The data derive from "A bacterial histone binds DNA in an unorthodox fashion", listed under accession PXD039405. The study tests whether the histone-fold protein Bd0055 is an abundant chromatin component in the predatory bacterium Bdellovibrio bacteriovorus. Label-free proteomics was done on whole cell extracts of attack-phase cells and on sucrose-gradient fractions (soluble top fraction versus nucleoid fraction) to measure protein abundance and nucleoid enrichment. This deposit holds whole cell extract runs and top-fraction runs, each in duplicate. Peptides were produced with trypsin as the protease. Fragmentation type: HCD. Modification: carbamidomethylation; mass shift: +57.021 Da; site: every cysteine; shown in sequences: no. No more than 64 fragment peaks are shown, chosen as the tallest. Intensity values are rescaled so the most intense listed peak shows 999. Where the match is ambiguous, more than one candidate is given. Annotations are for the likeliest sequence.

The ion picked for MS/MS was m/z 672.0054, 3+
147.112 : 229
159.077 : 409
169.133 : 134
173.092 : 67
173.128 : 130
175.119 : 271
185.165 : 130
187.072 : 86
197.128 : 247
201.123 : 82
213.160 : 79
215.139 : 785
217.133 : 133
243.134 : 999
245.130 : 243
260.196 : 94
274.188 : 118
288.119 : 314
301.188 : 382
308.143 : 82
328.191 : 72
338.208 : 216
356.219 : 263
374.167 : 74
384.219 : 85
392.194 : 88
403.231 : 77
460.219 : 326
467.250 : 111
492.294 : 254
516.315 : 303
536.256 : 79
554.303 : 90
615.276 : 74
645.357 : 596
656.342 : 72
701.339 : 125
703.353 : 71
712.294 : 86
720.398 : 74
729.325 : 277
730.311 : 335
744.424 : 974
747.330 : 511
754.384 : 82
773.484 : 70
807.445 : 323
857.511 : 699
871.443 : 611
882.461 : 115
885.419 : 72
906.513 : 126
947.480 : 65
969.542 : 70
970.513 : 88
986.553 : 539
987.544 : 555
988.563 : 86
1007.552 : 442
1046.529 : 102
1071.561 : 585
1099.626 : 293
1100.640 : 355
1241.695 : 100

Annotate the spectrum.
147.112 y1 +K, 260.196 y2 +L, 554.303 y4 +YM, 701.339 y5 +M[+15.9949], 871.443 y7 +GI, 970.513 y8 +V, 1071.561 y9 +T, 159.077 b2 +TG, 288.119 b3 +E, 747.330 b7, 807.445 y7-CH4SO, 906.513 y8-CH4SO, 615.276 b6-H2O, 729.325 b7-H2O, 730.311 b7-NH3, 460.219 int PFTN, 656.342 int PFTNPV

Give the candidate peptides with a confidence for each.
1. TGEPFTNPVTVGIM[+15.9949]YMLK: 90%
2. TGEPFTNPVTVGIMYM[+15.9949]LK: 10%
These differ only in where the modification sits.
Apparently also in the isolation window: ELLELVELEVR [z=2] - 175.119 y1, 243.134 b2, 274.188 y2, 356.219 b3, 403.231 y3, 516.315 y4, 645.357 y5, 744.424 y6, 857.511 y7, 986.553 y8